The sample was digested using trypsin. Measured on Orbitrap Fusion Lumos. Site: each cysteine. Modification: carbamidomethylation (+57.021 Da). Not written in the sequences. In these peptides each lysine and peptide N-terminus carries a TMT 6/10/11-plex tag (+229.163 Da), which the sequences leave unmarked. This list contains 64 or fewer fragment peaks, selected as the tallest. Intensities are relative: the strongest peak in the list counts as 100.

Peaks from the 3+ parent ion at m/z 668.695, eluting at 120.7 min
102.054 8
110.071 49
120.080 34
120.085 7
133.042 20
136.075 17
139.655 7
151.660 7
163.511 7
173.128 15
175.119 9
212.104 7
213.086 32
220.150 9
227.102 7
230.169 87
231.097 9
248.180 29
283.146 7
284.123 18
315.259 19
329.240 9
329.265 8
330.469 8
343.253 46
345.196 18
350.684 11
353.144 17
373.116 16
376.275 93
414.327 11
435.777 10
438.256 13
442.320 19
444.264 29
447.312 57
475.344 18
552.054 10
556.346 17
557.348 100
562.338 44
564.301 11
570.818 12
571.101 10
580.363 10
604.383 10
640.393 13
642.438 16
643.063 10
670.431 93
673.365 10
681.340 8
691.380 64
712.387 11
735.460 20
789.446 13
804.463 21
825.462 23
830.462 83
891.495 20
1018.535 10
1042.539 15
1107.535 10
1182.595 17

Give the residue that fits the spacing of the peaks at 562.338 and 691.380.
The residue mass of glutamate (E) is 129.043, which matches the gap of 129.042.

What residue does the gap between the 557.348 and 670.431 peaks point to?
Subtraction gives 113.083, which matches the residue mass of leucine or isoleucine (L/I) (113.084).

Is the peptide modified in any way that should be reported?
No modifications to list.

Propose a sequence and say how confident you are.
{"DVLICPDASLEDAK": "firm"}

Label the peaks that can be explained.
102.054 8 imm. E
110.071 49 ?
120.080 34 ?
120.085 7 ?
133.042 20 imm. C(cam)
136.075 17 ?
139.655 7 ?
151.660 7 ?
163.511 7 ?
173.128 15 ?
175.119 9 ?
212.104 7 ?
213.086 32 internal PD
220.150 9 ?
227.102 7 ?
230.169 87 tag ion
231.097 9 ?
248.180 29 ?
283.146 7 ?
284.123 18 internal PDA
315.259 19 ?
329.240 9 ?
329.265 8 ?
330.469 8 ?
343.253 46 ?
345.196 18 b1
350.684 11 ?
353.144 17 ?
373.116 16 internal CPD
376.275 93 y1
414.327 11 ?
435.777 10 ?
438.256 13 ?
442.320 19 ?
444.264 29 b2
447.312 57 y2
475.344 18 ?
552.054 10 ?
556.346 17 ?
557.348 100 b3
562.338 44 y3
564.301 11 ?
570.818 12 ?
571.101 10 ?
580.363 10 ?
604.383 10 ?
640.393 13 ?
642.438 16 a4
643.063 10 ?
670.431 93 b4
673.365 10 y4-H2O
681.340 8 ?
691.380 64 y4
712.387 11 ?
735.460 20 ?
789.446 13 ?
804.463 21 y5
825.462 23 ?
830.462 83 b5
891.495 20 y6
1018.535 10 ?
1042.539 15 b7
1107.535 10 ?
1182.595 17 b9-H2O

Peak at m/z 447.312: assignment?
The annotation at m/z 447.312 is y2, which stands for the last 2 residues (AK), charge 1+.